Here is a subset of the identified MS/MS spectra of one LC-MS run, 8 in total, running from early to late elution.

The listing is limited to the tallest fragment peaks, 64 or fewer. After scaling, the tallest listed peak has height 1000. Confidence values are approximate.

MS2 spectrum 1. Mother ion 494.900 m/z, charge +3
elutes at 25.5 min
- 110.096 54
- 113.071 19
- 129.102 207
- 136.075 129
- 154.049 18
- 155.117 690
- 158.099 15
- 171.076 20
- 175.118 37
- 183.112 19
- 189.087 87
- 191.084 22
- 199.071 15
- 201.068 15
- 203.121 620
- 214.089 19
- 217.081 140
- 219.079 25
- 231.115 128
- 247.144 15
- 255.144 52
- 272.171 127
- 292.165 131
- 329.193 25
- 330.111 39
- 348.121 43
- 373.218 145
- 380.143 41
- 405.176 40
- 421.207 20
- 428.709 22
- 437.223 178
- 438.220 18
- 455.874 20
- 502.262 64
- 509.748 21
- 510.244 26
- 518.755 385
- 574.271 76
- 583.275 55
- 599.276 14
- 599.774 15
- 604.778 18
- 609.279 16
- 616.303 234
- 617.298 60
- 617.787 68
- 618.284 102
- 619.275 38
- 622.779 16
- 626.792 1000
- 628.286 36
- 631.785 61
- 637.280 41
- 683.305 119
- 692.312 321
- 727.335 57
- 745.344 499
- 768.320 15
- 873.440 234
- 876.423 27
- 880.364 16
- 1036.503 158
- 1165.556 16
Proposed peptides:
1. VMSEYKENETPR: 99%
Molecular formula: C62H99N17O23S
Calculated monoisotopic mass: 1481.6820 Da
Share of listed intensity explained: 78%
Bonds covered: 11 of 11
Organism: Homo sapiens
Neutral mass: 1481.678 Da
Interpreted peaks: y1 175.118; y2 272.171; y3 373.218; y4 502.262; y5 616.303; y6 745.344; y7 873.440; y7++ 437.223; y8 1036.503; y8++ 518.755; y9 1165.556; y9++ 583.275; y10++ 626.792; y11++ 692.312; b2 231.115; y2-NH3 255.144; y5-NH3 599.276; y6-H2O 727.335; y7-NH3++ 428.709; y8-H2O++ 509.748; y8-NH3++ 510.244; y9-H2O++ 574.271; y10-H2O++ 617.787; y10-NH3++ 618.284; y11-H2O++ 683.305; a2 203.121; int. SE-CO 189.087; int. MS-CO 191.084; int. SE-H2O 199.071; int. MS-H2O 201.068; int. SE 217.081; int. MS 219.079; int. YK 292.165; int. MSE-H2O 330.111; int. MSE 348.121; int. SEY 380.143; int. EYK 421.207; immonium Y 136.075

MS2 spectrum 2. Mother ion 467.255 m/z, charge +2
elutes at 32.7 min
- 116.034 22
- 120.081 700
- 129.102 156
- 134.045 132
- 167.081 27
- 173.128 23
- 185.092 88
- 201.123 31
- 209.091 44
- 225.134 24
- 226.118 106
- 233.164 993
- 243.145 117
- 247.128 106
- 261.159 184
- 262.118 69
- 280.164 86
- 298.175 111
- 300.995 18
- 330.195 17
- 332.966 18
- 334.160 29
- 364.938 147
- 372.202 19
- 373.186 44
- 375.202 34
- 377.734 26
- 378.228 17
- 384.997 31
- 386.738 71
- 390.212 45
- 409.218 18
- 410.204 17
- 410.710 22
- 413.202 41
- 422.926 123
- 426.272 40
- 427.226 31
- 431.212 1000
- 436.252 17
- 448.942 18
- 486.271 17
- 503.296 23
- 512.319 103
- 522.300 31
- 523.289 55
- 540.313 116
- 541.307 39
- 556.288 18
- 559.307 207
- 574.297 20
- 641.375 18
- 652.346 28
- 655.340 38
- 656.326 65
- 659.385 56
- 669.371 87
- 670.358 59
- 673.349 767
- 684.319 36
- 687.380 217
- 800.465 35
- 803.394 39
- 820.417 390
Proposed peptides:
1. LFNKPSID: 99%
Molecular formula: C43H68N10O13
Calculated monoisotopic mass: 932.4967 Da
Share of listed intensity explained: 81%
Bonds covered: 7 of 7
Organism: Homo sapiens
Neutral mass: 932.495 Da
Interpreted peaks: y1 134.045; y2 247.128; y3 334.160; y4 431.212; y5 559.307; y6 673.349; y7 820.417; y7++ 410.710; b2 261.159; b3 375.202; b4 503.296; b6 687.380; b7 800.465; y1-H2O 116.034; y4-H2O 413.202; y6-H2O 655.340; y6-NH3 656.326; y7-NH3 803.394; b4-NH3 486.271; b6-H2O 669.371; b6-NH3 670.358; a2 233.164; a6 659.385; int. PS-H2O 167.081; int. SI-CO 173.128; int. PS 185.092; int. SI 201.123; int. NK 243.145; int. FN 262.118; int. PSI-H2O 280.164; int. PSI 298.175; int. FNK 390.212; int. KPSI 426.272; int. NKPS 427.226; immonium F 120.081

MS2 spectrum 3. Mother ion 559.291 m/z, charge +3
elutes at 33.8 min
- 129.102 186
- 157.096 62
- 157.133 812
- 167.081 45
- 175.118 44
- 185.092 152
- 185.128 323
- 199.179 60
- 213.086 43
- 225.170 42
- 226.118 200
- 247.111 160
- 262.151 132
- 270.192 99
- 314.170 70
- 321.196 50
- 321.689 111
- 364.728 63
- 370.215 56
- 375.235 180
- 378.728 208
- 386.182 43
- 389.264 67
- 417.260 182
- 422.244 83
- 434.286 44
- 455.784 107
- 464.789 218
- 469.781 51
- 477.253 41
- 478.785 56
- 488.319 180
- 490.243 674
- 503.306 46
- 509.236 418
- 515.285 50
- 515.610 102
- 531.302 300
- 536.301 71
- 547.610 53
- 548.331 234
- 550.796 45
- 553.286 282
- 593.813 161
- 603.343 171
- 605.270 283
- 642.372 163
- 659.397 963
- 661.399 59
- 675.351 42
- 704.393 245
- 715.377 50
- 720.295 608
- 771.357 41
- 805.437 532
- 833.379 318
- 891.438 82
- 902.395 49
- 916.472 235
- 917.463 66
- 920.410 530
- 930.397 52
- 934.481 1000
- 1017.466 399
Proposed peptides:
1. RLFNKPSIDDSRPM: 99%
Molecular formula: C72H118N22O22S
Calculated monoisotopic mass: 1674.8512 Da
Share of listed intensity explained: 54%
Bonds covered: 10 of 13
Organism: Homo sapiens
Neutral mass: 1674.851 Da
Interpreted peaks: y2 247.111; y4 490.243; y5 605.270; y6 720.295; y7 833.379; y8 920.410; y9 1017.466; y9++ 509.236; b2 270.192; b3 417.260; b4 531.302; b5 659.397; b6++ 378.728; b7++ 422.244; b8++ 478.785; b9++ 536.301; b10++ 593.813; b12++ 715.377; y3-NH3 386.182; y8-H2O 902.395; b5-NH3 642.372; b5-H2O++ 321.196; b5-NH3++ 321.689; b6-NH3++ 370.215; b8-H2O++ 469.781; a3 389.264; a4 503.306; parent-H2O+++ 553.286; int. PS-CO 157.096; int. PS-H2O 167.081; int. PS 185.092

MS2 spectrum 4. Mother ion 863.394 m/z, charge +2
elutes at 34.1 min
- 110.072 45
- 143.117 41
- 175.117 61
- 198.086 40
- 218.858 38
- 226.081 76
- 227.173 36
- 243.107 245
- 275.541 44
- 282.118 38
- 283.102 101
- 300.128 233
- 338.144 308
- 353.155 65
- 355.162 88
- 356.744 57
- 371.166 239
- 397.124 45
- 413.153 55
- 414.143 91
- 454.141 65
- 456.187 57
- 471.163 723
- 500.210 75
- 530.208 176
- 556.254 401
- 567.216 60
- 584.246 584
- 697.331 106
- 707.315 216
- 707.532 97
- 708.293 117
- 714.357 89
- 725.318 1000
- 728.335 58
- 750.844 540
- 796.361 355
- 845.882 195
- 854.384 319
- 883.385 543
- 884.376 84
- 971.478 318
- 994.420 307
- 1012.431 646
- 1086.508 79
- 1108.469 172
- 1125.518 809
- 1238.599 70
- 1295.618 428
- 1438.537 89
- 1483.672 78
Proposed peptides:
1. QNGMGIIESAPQEHTN: 99%
Molecular formula: C70H112N22O27S
Calculated monoisotopic mass: 1724.7788 Da
Share of listed intensity explained: 72%
Bonds covered: 11 of 15
Organism: Homo sapiens
Neutral mass: 1724.773 Da
Interpreted peaks: y3 371.166; y4 500.210; y6 725.318; y7 796.361; y8 883.385; y9 1012.431; y10 1125.518; y11 1238.599; y12 1295.618; y14 1483.672; b2 243.107; b3 300.128; b7 714.357; y3-H2O 353.155; y6-H2O 707.315; y6-NH3 708.293; y9-H2O 994.420; b2-NH3 226.081; b3-H2O 282.118; b3-NH3 283.102; b4-H2O 413.153; b4-NH3 414.143; b5-NH3 471.163; b6-NH3 584.246; b7-NH3 697.331; parent-H2O++ 854.384; int. II 227.173; int. PQE 355.162; immonium H 110.072

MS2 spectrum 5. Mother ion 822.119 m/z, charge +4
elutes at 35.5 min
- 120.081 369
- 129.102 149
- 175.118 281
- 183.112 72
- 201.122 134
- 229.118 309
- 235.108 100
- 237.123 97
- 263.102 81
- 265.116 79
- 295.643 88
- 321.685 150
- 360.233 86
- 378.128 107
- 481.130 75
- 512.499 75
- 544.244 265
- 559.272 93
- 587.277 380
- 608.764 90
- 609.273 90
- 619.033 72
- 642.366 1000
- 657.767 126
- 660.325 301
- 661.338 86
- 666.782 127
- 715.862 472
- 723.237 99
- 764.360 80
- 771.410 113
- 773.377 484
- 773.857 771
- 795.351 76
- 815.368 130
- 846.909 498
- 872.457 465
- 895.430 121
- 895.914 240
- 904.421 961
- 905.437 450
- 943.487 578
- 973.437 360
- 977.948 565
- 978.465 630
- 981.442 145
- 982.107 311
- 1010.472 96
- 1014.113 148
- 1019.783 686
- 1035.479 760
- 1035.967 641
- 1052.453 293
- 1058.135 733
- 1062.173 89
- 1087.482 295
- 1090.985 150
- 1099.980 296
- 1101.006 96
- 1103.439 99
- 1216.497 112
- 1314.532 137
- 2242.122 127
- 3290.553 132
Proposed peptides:
1. IDDSRPMSANEDFDFDTEEKATEPANGKR: 99%
Molecular formula: C136H209N39O54S
Calculated monoisotopic mass: 3284.4528 Da
Share of listed intensity explained: 67%
Bonds covered: 20 of 28
Organism: Homo sapiens
Neutral mass: 3284.447 Da
Interpreted peaks: y1 175.118; y3 360.233; y6 642.366; y6++ 321.685; y7 771.410; y8 872.457; y9 943.487; y13++ 715.862; y14++ 773.377; y15++ 846.909; y16++ 904.421; y17++ 977.948; y18++ 1035.479; y19++ 1099.980; y21+++ 795.351; y26+++ 981.442; y27+++ 1019.783; y28+++ 1058.135; b2 229.118; b5 587.277; b7 815.368; b9 973.437; b10 1087.482; b10++ 544.244; b11++ 608.764; y16-NH3++ 895.914; y19-H2O++ 1090.985; b12-NH3 1314.532; b12-NH3++ 657.767; a2 201.122; int. DF-CO 235.108; int. DF 263.102; int. DFD 378.128; immonium F 120.081

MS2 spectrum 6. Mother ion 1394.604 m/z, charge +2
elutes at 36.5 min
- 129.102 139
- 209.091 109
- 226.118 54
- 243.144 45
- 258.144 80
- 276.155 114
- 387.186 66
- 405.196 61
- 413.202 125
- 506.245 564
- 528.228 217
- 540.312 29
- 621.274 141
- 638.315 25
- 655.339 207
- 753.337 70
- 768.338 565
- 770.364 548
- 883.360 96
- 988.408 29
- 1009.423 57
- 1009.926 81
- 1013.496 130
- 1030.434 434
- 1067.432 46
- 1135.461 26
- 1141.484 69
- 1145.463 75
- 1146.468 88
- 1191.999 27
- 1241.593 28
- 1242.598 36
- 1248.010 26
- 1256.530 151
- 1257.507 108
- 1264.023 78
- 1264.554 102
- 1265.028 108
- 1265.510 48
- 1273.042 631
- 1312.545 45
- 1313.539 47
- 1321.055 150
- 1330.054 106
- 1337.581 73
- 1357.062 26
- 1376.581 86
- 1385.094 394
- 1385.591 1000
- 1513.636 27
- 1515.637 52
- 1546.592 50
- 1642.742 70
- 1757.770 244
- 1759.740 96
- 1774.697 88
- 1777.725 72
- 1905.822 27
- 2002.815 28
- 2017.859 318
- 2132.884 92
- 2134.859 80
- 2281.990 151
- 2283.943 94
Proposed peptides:
1. NKPSIDDSRPMSANEDFDFDTEEK at M+1: 90%
Molecular formula: C116H175N31O47S
Calculated monoisotopic mass: 2786.1977 Da
Share of listed intensity explained: 82%
Bonds covered: 15 of 23
Organism: Homo sapiens
Neutral mass: 2787.193 Da (M+1 peak)
Interpreted peaks: y2 276.155; y3 405.196; y4 506.245; y5 621.274; y6 768.338; y7 883.360; y8 1030.434; y9 1145.463; y15 1774.697; y17 2017.859; y17++ 1009.423; y18 2132.884; y22++ 1273.042; b2 243.144; b5 540.312; b6 655.339; b7 770.364; b9 1013.496; b11 1241.593; b15 1642.742; b16 1757.770; b20++ 1141.484; b21++ 1191.999; b22++ 1256.530; b23++ 1321.055; y1-H2O 129.102; y2-H2O 258.144; y3-H2O 387.186; y22-H2O++ 1264.023; b2-NH3 226.118; b6-NH3 638.315; b7-NH3 753.337; b22-NH3++ 1248.010; b23-NH3++ 1312.545; parent-H2O++ 1385.094; parent-NH3++ 1385.591; int. PSID 413.202; int. PSIDD 528.228; y17++ M+1 1009.926; y9 M+1 1146.468; b11 M+1 1242.598

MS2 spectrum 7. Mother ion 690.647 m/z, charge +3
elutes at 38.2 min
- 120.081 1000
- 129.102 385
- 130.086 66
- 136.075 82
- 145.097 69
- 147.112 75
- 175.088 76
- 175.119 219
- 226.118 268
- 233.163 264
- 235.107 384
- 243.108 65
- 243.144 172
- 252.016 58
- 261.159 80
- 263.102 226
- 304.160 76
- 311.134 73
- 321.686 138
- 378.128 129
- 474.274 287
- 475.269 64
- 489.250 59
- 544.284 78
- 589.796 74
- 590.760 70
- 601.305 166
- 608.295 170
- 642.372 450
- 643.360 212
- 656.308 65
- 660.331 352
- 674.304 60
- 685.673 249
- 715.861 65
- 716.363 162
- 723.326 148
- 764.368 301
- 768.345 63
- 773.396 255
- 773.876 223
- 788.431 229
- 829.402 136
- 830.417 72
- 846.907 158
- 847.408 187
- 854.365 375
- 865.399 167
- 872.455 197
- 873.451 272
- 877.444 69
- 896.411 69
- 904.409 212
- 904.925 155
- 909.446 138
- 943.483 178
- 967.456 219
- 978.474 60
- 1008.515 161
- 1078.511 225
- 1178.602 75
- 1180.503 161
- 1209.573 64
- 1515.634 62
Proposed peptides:
1. DFDFDTEEKATEPANGKR: 90%
Molecular formula: C88H132N24O34
Calculated monoisotopic mass: 2068.9338 Da
Share of listed intensity explained: 38%
Bonds covered: 8 of 17
Organism: Homo sapiens
Neutral mass: 2068.919 Da
Interpreted peaks: y1 175.119; y4 474.274; y6 642.372; y6++ 321.686; y8 872.455; y9 943.483; y13++ 715.861; y15++ 846.907; y16++ 904.409; b2 263.102; b3 378.128; y14-H2O++ 764.368; a2 235.107; int. ANG 243.108; immonium F 120.081; y15++ M+1 847.408

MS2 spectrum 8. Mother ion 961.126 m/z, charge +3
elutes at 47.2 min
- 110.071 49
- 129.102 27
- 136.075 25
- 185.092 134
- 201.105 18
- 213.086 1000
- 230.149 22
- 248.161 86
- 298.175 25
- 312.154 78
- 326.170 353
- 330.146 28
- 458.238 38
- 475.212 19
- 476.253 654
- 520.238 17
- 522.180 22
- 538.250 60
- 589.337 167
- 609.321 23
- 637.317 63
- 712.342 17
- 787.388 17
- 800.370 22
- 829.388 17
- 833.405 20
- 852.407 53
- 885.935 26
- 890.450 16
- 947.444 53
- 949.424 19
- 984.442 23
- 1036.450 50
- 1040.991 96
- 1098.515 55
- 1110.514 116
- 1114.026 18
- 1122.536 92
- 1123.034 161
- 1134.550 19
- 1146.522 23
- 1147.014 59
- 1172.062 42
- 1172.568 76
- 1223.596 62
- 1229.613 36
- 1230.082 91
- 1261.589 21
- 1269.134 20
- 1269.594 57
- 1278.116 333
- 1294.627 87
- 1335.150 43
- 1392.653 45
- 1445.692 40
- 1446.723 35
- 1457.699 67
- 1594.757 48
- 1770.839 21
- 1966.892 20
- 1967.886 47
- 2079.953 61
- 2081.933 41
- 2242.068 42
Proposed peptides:
1. PDLPDVYGNTTLHYAIYNEDIPMTK at M+1: 90%
Molecular formula: C130H194N30O42S
Calculated monoisotopic mass: 2879.3688 Da
Share of listed intensity explained: 85%
Bonds covered: 15 of 24
Organism: Homo sapiens
Neutral mass: 2880.356 Da (M+1 peak)
Interpreted peaks: y2 248.161; y4 476.253; y5 589.337; y7 833.405; y8 947.444; y9 1110.514; y10 1223.596; y11 1294.627; y12 1457.699; y13 1594.757; y18++ 1040.991; y19++ 1122.536; y20++ 1172.062; y22++ 1278.116; y22+++ 852.407; b2 213.086; b3 326.170; b5 538.250; b6 637.317; b7 800.370; b13++ 712.342; b15++ 829.388; b16 1770.839; b16++ 885.935; b20++ 1146.522; y1-H2O 129.102; y2-H2O 230.149; y4-H2O 458.238; y19-NH3++ 1114.026; b5-H2O 520.238; b12-NH3 1269.594; a2 185.092; a3 298.175; a6 609.321; int. PDV 312.154; int. PMT 330.146; int. YNED 522.180; immonium H 110.071; immonium Y 136.075; y19++ M+1 1123.034; b20++ M+1 1147.014; y20++ M+1 1172.568

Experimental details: The analysed material came from Homo sapiens. Fragmented using HCD.